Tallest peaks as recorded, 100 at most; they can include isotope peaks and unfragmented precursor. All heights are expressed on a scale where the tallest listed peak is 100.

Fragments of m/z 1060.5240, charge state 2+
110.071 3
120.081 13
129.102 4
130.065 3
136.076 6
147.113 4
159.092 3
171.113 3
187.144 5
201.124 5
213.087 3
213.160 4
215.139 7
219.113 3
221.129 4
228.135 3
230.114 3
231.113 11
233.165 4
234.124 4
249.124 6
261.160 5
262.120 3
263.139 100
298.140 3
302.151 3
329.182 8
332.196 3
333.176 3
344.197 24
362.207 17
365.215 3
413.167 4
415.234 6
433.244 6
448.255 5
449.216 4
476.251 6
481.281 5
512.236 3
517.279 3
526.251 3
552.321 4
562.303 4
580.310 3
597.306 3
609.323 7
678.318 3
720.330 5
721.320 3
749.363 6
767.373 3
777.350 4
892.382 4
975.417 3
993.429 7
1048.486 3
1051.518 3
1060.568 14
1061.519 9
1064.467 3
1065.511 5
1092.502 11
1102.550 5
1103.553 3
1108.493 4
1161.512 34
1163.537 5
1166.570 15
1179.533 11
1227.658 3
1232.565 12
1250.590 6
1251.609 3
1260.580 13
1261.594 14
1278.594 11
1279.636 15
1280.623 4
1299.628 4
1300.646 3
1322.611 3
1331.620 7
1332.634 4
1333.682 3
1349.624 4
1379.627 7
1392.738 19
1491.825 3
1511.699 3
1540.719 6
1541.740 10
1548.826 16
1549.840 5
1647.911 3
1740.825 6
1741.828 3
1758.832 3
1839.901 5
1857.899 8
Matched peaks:
m/z 263.14: y2+
m/z 344.20: b3-H2O+
m/z 362.21: b3+
m/z 120.08: Imm-F
m/z 231.11: b2-H2O+
m/z 1857.90: b18+
m/z 433.24: internal-TLFA
m/z 1540.72: y15+
m/z 249.12: b2+
m/z 1740.83: b17-H2O+
m/z 1839.90: b18-H2O+
m/z 413.17: internal-APDE
m/z 221.13: a2+
m/z 562.30: b5-H2O+
m/z 1299.63: b12+
m/z 552.32: a5+
m/z 1758.83: b17+
m/z 1051.52: prec-H2O++
m/z 332.20: internal-LFA
m/z 512.24: internal-PDEAV
m/z 1741.83: b17-H2O+ M+1
m/z 110.07: Imm-H
m/z 580.31: b5+
Proposed sequence: FTLFAPDEAVAHGDTVSVPF
Match probability: 0.75
Observed mass: 2119.033 Da

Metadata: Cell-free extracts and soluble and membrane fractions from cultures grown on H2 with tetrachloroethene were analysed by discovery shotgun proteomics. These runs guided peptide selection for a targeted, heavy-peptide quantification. Digest: trypsin. Instrument of acquisition: Orbitrap Exploris 480.